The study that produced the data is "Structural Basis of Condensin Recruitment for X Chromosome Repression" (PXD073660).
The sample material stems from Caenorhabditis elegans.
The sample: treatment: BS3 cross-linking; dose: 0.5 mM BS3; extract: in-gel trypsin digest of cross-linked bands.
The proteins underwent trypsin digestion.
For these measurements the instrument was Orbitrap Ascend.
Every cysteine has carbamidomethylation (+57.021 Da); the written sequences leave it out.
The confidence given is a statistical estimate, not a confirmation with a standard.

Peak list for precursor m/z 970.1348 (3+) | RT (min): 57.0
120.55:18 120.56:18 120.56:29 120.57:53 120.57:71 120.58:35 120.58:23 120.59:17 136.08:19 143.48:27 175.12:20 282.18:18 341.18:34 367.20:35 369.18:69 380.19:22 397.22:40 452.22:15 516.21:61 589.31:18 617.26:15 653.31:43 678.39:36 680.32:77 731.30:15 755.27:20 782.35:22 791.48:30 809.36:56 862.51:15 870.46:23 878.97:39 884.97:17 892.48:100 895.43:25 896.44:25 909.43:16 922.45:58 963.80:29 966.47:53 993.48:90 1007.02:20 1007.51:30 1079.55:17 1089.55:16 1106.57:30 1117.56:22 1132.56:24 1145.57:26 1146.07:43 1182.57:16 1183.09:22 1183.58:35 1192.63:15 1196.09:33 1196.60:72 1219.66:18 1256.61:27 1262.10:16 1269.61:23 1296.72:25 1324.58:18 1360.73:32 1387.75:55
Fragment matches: -
Proposed sequence: unassigned